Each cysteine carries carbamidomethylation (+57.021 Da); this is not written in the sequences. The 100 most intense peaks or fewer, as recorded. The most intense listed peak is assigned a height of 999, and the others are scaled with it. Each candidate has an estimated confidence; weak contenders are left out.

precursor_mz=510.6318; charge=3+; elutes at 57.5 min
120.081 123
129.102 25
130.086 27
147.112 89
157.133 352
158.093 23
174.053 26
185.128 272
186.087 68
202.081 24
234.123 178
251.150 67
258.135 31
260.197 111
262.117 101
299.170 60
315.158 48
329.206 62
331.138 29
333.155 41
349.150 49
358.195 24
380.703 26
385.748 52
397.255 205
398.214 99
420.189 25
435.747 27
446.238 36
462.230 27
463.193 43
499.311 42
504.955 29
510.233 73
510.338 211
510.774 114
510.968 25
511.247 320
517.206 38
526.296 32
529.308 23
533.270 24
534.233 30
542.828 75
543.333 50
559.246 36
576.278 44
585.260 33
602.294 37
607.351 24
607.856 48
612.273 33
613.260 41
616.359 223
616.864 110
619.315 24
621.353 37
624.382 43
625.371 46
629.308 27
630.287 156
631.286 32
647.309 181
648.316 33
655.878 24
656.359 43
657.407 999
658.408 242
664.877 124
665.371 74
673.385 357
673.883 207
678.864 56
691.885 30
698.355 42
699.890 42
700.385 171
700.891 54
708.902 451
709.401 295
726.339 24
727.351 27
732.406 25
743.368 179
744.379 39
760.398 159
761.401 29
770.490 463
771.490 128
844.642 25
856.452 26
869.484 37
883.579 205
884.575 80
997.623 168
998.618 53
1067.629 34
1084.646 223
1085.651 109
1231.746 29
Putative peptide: IANFSNLIFLHLK
Reliability: confident
PTMs: none
Chemical formula: C74H116N18O17
Calculated monoisotopic mass: 1528.8766 Da
Cleavages seen: 11 of 12
Neutral mass: 1528.874 Da
Annotation: y5 = 657.407, y6 = 770.490, y12^2 = 708.902, y11^2 = 673.385, a2 = 157.133, y12^2+i = 709.401, b2 = 185.128, y5+i = 658.408, y10^2 = 616.359, y9 = 1084.646, y11^2+i = 673.883, y7 = 883.579, y3 = 397.255, b6 = 647.309, b7-NH3 = 743.368, internal-NF-CO = 234.123, y12-NH3^2 = 700.385, y8 = 997.623, b7 = 760.398, b6-NH3 = 630.287, y6+i = 771.490, y11-NH3^2 = 664.877, immonium F = 120.081, y2 = 260.197, y10^2+i = 616.864, y9+i = 1085.651, internal-NF = 262.117, y1 = 147.112, y7+i = 884.575, y9^2 = 542.828, internal-AN = 186.087, internal-LH = 251.150, y5^2 = 329.206, b3 = 299.170, y12-NH3^2+i = 700.891, y6^2 = 385.748, y9^2+i = 543.333, internal-NFS = 349.150, internal-NFSN = 463.193, y12-H2O^2 = 699.890, y8^2 = 499.311, internal-ANF = 333.155, b4 = 446.238, y9-NH3 = 1067.629, b6+i = 648.316, b6-NH3+i = 631.286, b7+i = 761.401, parent-NH3^3 = 504.955, internal-NFS-H2O = 331.138, y1-NH3 = 130.086, internal-FSNL = 462.230, b6-H2O = 629.308, b8-NH3 = 856.452, a7 = 732.406, y1-H2O = 129.102, internal-ANFS = 420.189, y10-H2O^2 = 607.351, internal-SN = 202.081, a6 = 619.315, b5 = 533.270, internal-AN-CO = 158.093

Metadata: Sample conditions: run type: standard. How were the ions fragmented? By HCD. The peptides are synthetic standards.